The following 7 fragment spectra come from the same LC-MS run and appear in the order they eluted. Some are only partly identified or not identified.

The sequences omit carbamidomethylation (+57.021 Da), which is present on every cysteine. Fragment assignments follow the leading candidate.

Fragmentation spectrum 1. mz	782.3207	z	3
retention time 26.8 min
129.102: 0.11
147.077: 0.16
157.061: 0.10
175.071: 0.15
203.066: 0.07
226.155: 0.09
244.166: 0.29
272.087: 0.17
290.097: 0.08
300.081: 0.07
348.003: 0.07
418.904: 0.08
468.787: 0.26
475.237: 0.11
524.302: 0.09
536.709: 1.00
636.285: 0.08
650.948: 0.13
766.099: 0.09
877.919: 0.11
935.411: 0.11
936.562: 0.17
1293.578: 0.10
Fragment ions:
* 244.166 = y2 +PK
* 936.562 = y8
* 468.787 = y8²⁺
* 175.071 = b2 +SS
* 290.097 = b3 +D
* 129.102 = y1-H2O
* 226.155 = y2-H2O
* 524.302 = y9-H2O²⁺
* 877.919 = y16-H3PO4²⁺
* 157.061 = b2-H2O
* 272.087 = b3-H2O
* 147.077 = a2
* 203.066 = internal-SD
Best hit: SSDSDS[+79.9663]DSSSEDEPPKNQKPK selected as M+1
Match confidence: doubtful
Close rivals: SSDSDSDSSS[+79.9663]EDEPPKNQKPK selected as M+1 (doubtful); SSDSDSDSS[+79.9663]SEDEPPKNQKPK selected as M+1 (doubtful); SSDSDSDS[+79.9663]SSEDEPPKNQKPK selected as M+1 (doubtful)

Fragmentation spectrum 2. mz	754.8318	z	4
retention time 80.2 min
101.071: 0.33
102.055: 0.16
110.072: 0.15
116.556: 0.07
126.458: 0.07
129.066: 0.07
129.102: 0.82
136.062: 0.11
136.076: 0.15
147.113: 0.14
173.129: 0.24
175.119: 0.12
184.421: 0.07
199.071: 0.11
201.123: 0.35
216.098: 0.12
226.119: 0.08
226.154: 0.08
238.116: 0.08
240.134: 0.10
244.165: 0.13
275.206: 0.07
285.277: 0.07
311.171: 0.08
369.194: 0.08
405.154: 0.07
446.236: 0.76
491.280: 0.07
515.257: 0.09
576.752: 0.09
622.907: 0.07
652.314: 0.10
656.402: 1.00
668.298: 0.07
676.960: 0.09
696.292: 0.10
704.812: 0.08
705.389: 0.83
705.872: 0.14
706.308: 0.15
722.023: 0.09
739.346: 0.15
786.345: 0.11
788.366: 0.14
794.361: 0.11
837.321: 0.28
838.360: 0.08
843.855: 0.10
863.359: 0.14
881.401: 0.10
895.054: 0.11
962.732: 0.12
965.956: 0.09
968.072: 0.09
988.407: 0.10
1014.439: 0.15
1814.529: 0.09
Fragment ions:
* 175.119 = y1 +R
* 446.236 = y4 +PSS
* 837.321 = y7 +SHS[+79.9663]
* 576.752 = y10²⁺ +TTI
* 704.812 = y12²⁺ +QQ
* 786.345 = y13²⁺ +Y
* 1014.439 = y18²⁺
* 968.072 = y26³⁺
* 201.123 = b2 +LS
* 988.407 = b9
* 515.257 = y5-H3PO4
* 652.314 = y6-H3PO4
* 739.346 = y7-H3PO4
* 696.292 = y12-NH3²⁺
* 881.401 = y16-H3PO4²⁺
* 311.171 = b3-H2O
* 173.129 = a2
* 101.071 = Imm-Q
* 110.072 = Imm-H
* 136.076 = Imm-Y
Best hit: LSQNSM[+15.9949]HSSPASSNYQQTTISHS[+79.9663]PSSR selected as M+1
Match confidence: fairly confident
Bonds covered: 9 of 26
Stretches of unproven order: Q3-S9, P10-N14, T18-I20, S21-S23, P24-S26

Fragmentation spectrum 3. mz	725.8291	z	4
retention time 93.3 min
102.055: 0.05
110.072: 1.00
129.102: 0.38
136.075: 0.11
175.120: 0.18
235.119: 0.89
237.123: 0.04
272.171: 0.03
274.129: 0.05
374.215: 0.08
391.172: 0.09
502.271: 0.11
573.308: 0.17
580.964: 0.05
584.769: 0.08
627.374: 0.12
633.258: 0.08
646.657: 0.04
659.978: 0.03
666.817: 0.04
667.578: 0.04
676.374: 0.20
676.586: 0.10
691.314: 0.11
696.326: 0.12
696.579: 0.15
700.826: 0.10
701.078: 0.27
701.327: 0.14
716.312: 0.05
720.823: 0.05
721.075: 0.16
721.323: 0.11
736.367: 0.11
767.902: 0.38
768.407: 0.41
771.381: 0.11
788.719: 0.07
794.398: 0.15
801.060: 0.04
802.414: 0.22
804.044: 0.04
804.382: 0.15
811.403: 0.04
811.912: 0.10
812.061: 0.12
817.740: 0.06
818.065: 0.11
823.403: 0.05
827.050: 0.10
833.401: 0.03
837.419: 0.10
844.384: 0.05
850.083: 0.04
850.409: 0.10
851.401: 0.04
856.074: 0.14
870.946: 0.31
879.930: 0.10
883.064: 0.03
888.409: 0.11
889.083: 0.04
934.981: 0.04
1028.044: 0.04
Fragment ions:
* 175.120 = y1 +R
* 374.215 = y3 +AQ
* 502.271 = y4 +Q
* 573.308 = y5 +A
* 736.367 = y6 +Y
* 837.419 = y7 +T
* 767.902 = y13²⁺
* 851.401 = y14²⁺ +S[+79.9663]
* 804.044 = y20³⁺
* 235.119 = b2 +HP
* 802.414 = y14-H3PO4²⁺
* 870.946 = y15-H3PO4²⁺
* 934.981 = y16-H3PO4²⁺
* 1028.044 = y18-H3PO4²⁺
* 391.172 = b4-H3PO4
* 700.826 = precursor-H3PO4⁴⁺
* 720.823 = precursor-H2O⁴⁺
* 721.075 = precursor-NH3⁴⁺
* 102.055 = Imm-E
* 110.072 = Imm-H
* 136.075 = Imm-Y
* 701.078 = precursor-H3PO4⁴⁺+i
* 701.327 = precursor-H3PO4⁴⁺+2i
* 721.323 = precursor-NH3⁴⁺+i
* 768.407 = y13²⁺+i
* 804.382 = y20³⁺+i
Best hit: HPSS[+79.9663]PCSVKHS[+79.9663]PTRETLTYAQAQR selected as M+2
Match confidence: leaning
Close rivals: HPS[+79.9663]SPCSVKHS[+79.9663]PTRETLTYAQAQR selected as M+2 (doubtful); HPSSPCS[+79.9663]VKHS[+79.9663]PTRETLTYAQAQR selected as M+2 (doubtful)

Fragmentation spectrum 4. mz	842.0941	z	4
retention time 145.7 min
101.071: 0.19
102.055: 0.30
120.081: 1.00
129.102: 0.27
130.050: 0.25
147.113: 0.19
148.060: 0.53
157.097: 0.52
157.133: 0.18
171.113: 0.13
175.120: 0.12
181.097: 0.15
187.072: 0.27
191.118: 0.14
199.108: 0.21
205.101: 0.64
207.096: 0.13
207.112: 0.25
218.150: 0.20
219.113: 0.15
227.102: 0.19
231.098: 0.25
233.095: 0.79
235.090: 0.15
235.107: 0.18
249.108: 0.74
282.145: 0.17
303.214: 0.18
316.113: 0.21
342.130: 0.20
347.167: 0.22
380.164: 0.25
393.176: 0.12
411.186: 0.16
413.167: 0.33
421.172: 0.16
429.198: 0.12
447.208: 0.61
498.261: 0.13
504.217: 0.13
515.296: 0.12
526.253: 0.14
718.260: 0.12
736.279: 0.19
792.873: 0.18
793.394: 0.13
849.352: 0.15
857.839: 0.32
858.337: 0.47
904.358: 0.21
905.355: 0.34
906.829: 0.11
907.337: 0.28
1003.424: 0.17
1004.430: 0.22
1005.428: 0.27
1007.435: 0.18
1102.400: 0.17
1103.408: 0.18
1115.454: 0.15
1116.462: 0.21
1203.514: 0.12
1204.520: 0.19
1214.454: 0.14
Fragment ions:
* 148.060 = y1 +E
* 249.108 = y2 +T
* 447.208 = y4 +PT
* 235.107 = b2 +FS
* 421.172 = b4 +GE
* 736.279 = b7 +EGE
* 130.050 = y1-H2O
* 231.098 = y2-H2O
* 429.198 = y4-H2O
* 1005.428 = y17-H2O²⁺
* 718.260 = b7-H2O
* 207.112 = a2
* 393.176 = a4
* 316.113 = internal-GEE
* 101.071 = Imm-Q
* 102.055 = Imm-E
* 120.081 = Imm-F
Best hit: FSGEEGEIEDDES[+79.9663]GTENREEKDNIQPTTE selected as M+1
Match confidence: leaning
Close rivals: FSGEEGEIEDDESGT[+79.9663]ENREEKDNIQPTTE selected as M+1 (doubtful)

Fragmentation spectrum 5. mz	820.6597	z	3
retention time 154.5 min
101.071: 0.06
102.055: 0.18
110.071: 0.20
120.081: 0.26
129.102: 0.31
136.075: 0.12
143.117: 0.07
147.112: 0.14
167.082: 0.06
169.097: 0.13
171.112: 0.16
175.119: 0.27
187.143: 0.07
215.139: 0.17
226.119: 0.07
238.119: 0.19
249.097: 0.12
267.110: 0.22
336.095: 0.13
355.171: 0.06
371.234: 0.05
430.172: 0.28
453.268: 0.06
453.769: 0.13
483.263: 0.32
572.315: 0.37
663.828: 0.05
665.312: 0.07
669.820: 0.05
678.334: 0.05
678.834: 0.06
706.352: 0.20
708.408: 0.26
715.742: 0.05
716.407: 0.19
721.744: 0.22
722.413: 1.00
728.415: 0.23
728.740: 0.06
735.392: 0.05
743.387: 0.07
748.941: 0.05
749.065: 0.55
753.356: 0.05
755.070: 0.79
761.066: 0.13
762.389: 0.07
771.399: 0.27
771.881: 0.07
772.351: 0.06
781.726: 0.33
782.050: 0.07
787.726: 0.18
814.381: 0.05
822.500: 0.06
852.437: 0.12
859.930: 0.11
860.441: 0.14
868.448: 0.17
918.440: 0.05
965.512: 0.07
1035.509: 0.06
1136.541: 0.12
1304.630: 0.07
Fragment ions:
* 175.119 = y1 +R
* 572.315 = y6
* 771.399 = y8 +AQ
* 868.448 = y9 +P
* 965.512 = y10 +P
* 483.263 = y10²⁺
* 267.110 = b2 +EH
* 430.172 = b3 +Y
* 249.097 = b2-H2O
* 102.055 = a1
* 101.071 = Imm-Q
* 110.071 = Imm-H
* 136.075 = Imm-Y
Best hit: EHYPVSS[+79.9663]PSS[+79.9663]PS[+79.9663]PPAQPGGVSR
Match confidence: doubtful
Close rivals: EHYPVS[+79.9663]S[+79.9663]PSS[+79.9663]PSPPAQPGGVSR (doubtful); EHYPVSS[+79.9663]PS[+79.9663]S[+79.9663]PSPPAQPGGVSR (doubtful); EHYPVS[+79.9663]SPSS[+79.9663]PS[+79.9663]PPAQPGGVSR (doubtful)

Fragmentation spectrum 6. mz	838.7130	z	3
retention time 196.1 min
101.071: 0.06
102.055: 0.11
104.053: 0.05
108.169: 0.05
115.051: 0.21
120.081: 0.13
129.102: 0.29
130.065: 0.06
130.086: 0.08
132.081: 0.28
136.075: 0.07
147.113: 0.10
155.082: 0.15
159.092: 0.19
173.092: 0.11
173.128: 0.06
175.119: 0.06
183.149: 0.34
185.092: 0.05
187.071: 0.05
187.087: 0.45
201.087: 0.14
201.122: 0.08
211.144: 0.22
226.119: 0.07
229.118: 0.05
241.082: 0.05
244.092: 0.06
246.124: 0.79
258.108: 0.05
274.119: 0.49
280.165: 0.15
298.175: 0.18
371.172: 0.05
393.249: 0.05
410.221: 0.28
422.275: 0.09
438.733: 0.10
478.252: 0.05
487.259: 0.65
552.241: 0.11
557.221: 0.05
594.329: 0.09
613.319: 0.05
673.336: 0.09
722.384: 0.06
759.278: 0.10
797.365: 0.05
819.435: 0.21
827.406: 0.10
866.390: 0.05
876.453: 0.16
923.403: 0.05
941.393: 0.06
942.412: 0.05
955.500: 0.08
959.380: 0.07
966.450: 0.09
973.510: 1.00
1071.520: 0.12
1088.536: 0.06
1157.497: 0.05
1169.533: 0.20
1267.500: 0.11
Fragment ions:
* 147.113 = y1 +K
* 422.275 = y3 +FK
* 594.329 = y5 +GD
* 722.384 = y7 +GA
* 819.435 = y8 +P
* 410.221 = y8²⁺
* 876.453 = y9 +G
* 438.733 = y9²⁺
* 973.510 = y10 +P
* 487.259 = y10²⁺
* 1088.536 = y11 +D
* 673.336 = y14²⁺ +SGL
* 274.119 = b2 +SW
* 371.172 = b3 +P
* 129.102 = y1-H2O
* 130.086 = y1-NH3
* 955.500 = y10-H2O
* 478.252 = y10-H2O²⁺
* 1071.520 = y11-NH3
* 866.390 = y18-H3PO4²⁺
* 966.450 = y20-H3PO4²⁺
* 246.124 = a2
* 155.082 = internal-PG
* 173.128 = internal-LS-CO
* 183.149 = internal-PL-CO
* 201.122 = internal-LS
* 211.144 = internal-PL
* 226.119 = internal-PGA
* 229.118 = internal-LD
* 244.092 = internal-AGD
* 280.165 = internal-PLS-H2O
* 298.175 = internal-PLS
* 120.081 = Imm-F
* 159.092 = Imm-W
Best hit: SWPLSIS[+79.9663]DSDSGLDPGPGAGDFKK selected as M+1
Match confidence: tentative
Close rivals: SWPLSISDS[+79.9663]DSGLDPGPGAGDFKK selected as M+1 (doubtful); SWPLS[+79.9663]ISDSDSGLDPGPGAGDFKK selected as M+1 (doubtful); SWPLSISDSDS[+79.9663]GLDPGPGAGDFKK selected as M+1 (doubtful)

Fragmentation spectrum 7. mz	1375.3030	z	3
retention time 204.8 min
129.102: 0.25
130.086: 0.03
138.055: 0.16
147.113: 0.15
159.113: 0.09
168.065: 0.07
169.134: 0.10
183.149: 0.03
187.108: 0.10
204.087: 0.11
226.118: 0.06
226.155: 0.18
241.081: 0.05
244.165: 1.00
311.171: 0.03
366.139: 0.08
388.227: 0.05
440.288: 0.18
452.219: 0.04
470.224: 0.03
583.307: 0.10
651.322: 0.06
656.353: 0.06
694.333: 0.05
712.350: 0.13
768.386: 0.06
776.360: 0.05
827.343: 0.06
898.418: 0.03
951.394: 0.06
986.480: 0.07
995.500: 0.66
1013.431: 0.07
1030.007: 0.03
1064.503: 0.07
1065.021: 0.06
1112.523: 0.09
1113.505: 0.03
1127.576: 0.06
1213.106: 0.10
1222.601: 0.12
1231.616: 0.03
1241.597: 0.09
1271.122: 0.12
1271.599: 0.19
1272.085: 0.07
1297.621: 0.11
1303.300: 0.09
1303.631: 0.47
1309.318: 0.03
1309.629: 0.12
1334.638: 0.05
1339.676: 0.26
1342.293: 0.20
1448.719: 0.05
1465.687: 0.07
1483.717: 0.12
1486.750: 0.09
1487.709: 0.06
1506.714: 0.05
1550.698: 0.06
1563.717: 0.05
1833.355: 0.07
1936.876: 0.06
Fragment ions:
* 147.113 = y1 +K
* 244.165 = y2 +P
* 440.288 = y4 +PV
* 1339.676 = y12
* 1486.750 = y13 +F
* 995.500 = y18²⁺
* 187.108 = b2 +SV
* 129.102 = y1-H2O
* 130.086 = y1-NH3
* 226.155 = y2-H2O
* 1030.007 = y19-H3PO4²⁺
* 1113.505 = y20-H2O²⁺
* 470.224 = b5-H3PO4
* 583.307 = b6-H3PO4
* 712.350 = b7-H3PO4
* 898.418 = b9-H3PO4
* 1013.431 = b10-H3PO4
* 1112.523 = b11-H3PO4
* 1297.621 = b13-H3PO4
* 1483.717 = b15-H3PO4
* 159.113 = a2
* 311.171 = internal-NPV
* 651.322 = internal-PPATHF
Best hit: SVVS[+79.9663]DLEADDVKGSVPLSSS[+79.9663]PPATHFPDETEITNPVPK selected as M+2
Match confidence: tentative
Close rivals: S[+79.9663]VVSDLEADDVKGSVPLSSS[+79.9663]PPATHFPDETEITNPVPK selected as M+2 (doubtful)

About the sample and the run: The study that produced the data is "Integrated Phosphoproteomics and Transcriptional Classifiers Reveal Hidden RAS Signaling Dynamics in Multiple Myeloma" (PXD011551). The analysed material came from Homo sapiens. Sample details: health: multiple myeloma; strain: AMO-1; extract: phosphopeptide enrichment (Fe3+-IMAC). The protein sample was treated with trypsin for digestion. Run on Q Exactive Plus, fragmented with HCD.